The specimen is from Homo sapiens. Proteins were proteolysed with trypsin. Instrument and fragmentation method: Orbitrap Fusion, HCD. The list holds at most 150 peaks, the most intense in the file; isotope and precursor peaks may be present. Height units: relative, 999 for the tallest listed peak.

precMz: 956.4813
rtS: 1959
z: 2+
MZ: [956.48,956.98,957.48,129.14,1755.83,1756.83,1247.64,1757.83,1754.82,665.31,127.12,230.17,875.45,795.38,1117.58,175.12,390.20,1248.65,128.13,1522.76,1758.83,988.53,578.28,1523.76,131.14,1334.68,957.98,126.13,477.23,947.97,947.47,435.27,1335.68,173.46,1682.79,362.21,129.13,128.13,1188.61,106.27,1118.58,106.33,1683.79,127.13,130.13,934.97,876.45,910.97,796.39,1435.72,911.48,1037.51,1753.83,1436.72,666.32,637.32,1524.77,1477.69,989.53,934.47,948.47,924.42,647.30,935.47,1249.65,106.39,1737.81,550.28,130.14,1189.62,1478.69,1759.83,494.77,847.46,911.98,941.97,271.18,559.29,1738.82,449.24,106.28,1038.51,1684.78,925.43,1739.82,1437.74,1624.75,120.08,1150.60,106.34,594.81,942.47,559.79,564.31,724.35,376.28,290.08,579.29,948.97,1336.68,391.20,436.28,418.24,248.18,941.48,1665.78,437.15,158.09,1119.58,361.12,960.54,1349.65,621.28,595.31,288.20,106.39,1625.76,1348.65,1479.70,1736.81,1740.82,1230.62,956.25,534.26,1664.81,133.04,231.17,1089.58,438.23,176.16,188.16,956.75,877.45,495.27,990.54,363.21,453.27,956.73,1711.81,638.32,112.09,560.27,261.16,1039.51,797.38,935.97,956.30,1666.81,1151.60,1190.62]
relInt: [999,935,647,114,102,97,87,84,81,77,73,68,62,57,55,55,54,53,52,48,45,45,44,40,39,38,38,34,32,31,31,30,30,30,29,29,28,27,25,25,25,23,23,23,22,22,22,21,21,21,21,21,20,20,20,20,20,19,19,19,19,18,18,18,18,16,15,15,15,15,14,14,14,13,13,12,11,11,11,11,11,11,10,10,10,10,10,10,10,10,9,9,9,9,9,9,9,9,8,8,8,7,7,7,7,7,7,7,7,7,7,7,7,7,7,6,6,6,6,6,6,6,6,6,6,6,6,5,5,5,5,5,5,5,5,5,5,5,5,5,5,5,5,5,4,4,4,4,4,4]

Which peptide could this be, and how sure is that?
[+229.1629]-C[+57.0215]STSPLLEAC[+57.0215]EFLR - near certain

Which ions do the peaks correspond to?
175.12 is y(1), 288.20 is y(2), 435.27 is y(3), 564.31 is y(4), 724.35 is y(5), 795.38 is y(6), 924.42 is y(7), 1037.51 is y(8), 1150.60 is y(9), 1247.64 is y(10), 1334.68 is y(11), 1435.72 is y(12), 1522.76 is y(13), 390.20 is b(1), 477.23 is b(2), 578.28 is b(3), 665.31 is b(4), 875.45 is b(6), 988.53 is b(7), 1117.58 is b(8), 1188.61 is b(9), 1348.65 is b(10), 1477.69 is b(11), 1624.75 is b(12), 158.09 is y(1)-NH3, 271.18 is y(2)-NH3, 418.24 is y(3)-NH3, 1230.62 is y(10)-NH3, 560.27 is b(3)-H2O, 647.30 is b(4)-H2O, 362.21 is a(1), 449.24 is a(2), 550.28 is a(3), 637.32 is a(4), 847.46 is a(6), 960.54 is a(7), 1089.58 is a(8), 947.47 is precursor-H2O^2, 956.48 is precursor^2, 261.16 is int(FL), 290.08 is int(C[+57.0215]E), 361.12 is int(EAC[+57.0215]), 437.15 is int(C[+57.0215]EF), 453.27 is int(PLLE), 112.09 is Imm-R-NH3, 120.08 is Imm-F, 133.04 is Imm-C(cam), 230.17 is intact tag, 126.13 is reporter, 127.12 is reporter, 127.13 is reporter, 128.13 is reporter, 128.13 is reporter, 129.13 is reporter, 129.14 is reporter, 130.13 is reporter, 130.14 is reporter, 131.14 is reporter, 231.17 is intact tag iso1, 363.21 is a(1) iso1, 391.20 is b(1) iso1, 436.28 is y(3) iso1, 579.29 is b(3) iso1, 638.32 is a(4) iso1, 666.32 is b(4) iso1, 796.39 is y(6) iso1, 797.38 is y(6) iso2, 876.45 is b(6) iso1, 877.45 is b(6) iso2, 925.43 is y(7) iso1, 947.97 is precursor-H2O^2 iso1, 948.47 is precursor-H2O^2 iso2, 948.97 is precursor-H2O^2 iso3, 956.98 is precursor^2 iso1, 957.48 is precursor^2 iso2, 957.98 is precursor^2 iso3, 989.53 is b(7) iso1, 990.54 is b(7) iso2, 1038.51 is y(8) iso1, 1039.51 is y(8) iso2, 1118.58 is b(8) iso1, 1119.58 is b(8) iso2, 1151.60 is y(9) iso1, 1189.62 is b(9) iso1, 1190.62 is b(9) iso2, 1248.65 is y(10) iso1, 1249.65 is y(10) iso2, 1335.68 is y(11) iso1, 1336.68 is y(11) iso2, 1349.65 is b(10) iso1, 1436.72 is y(12) iso1, 1437.74 is y(12) iso2, 1478.69 is b(11) iso1, 1479.70 is b(11) iso2, 1523.76 is y(13) iso1, 1524.77 is y(13) iso2, 1625.76 is b(12) iso1